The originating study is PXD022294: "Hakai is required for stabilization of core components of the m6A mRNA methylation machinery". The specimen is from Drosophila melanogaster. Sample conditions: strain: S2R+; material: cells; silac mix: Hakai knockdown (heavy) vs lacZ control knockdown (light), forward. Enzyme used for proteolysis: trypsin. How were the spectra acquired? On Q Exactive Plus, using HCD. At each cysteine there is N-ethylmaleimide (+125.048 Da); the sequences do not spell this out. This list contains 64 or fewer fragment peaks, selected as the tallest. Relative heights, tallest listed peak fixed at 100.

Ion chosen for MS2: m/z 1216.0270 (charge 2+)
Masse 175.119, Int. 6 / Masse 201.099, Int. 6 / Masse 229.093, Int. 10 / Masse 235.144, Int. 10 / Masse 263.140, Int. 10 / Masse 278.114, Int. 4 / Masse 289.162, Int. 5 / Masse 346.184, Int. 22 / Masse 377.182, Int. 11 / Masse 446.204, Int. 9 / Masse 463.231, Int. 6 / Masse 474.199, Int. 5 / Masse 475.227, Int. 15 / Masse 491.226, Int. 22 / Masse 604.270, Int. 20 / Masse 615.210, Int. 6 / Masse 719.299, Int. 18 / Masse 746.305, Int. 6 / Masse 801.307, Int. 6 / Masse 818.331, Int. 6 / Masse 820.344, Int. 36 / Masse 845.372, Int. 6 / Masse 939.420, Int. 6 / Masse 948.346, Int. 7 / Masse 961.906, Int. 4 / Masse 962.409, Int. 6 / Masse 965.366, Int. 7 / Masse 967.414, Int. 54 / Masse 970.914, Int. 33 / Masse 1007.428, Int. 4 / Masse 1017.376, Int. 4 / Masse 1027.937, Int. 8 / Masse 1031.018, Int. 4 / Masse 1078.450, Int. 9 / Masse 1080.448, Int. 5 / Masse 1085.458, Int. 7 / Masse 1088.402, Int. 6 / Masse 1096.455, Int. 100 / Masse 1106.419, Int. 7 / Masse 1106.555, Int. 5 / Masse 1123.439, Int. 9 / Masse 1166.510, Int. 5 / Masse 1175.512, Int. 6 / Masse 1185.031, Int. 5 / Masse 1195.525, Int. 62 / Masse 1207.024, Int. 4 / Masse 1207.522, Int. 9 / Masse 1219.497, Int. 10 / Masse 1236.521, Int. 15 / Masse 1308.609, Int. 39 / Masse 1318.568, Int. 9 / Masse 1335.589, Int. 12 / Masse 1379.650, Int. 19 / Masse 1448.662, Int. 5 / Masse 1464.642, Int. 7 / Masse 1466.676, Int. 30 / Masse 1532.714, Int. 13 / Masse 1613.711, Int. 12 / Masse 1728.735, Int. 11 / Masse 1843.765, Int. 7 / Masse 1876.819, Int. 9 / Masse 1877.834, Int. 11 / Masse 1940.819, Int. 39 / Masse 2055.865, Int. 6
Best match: VYNNPDDM[Oxidation]SALVEFTDEEGGGR - 99%
Modified residues: oxidation on M8
Elemental formula: C101H151N27O41S
Explained intensity: 88%
Bond coverage: 19 of 21
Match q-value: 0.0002
Protein: Splicing factor 3A subunit 3 (noi, O46106)
Protein positions: 116-137
Measured neutral mass: 2430.039 Da
Ion assignments: y10 at 1096.455 | y11 at 1195.525 | y9 at 967.414 | y18 at 1940.819 | y12 at 1308.609 | y8 at 820.344 | y18(2+) at 970.914 | y14 at 1466.676 | y4 at 346.184 | b4 at 491.226 | y6 at 604.270 | y13 at 1379.650 | y7 at 719.299 | y5 at 475.227 | b11 at 1236.521 | y15 at 1613.711 | b12 at 1335.589 | y16 at 1728.735 | b3 at 377.182 | y18-64+i at 1877.834 | b11-17 at 1219.497 | a2 at 235.144 | b2 at 263.140 | int NN at 229.093 | y10-18 at 1078.450 | b10 at 1123.439 | b12-17 at 1318.568 | y18-64 at 1876.819 | parent-18(2+)+i at 1207.522 | y19(2+) at 1027.937 | b8-17 at 948.346 | b10-17 at 1106.419 | y17 at 1843.765 | b13 at 1464.642 | b8 at 965.366 | a4 at 463.231 | b7 at 818.331 | y18-17(2+) at 962.409 | b7-17 at 801.307 | int NN-28 at 201.099 | y1 at 175.119 | y3 at 289.162 | y14-18 at 1448.662 | b4-17 at 474.199 | parent-18(2+) at 1207.024 | int YN at 278.114 | y18-18(2+) at 961.906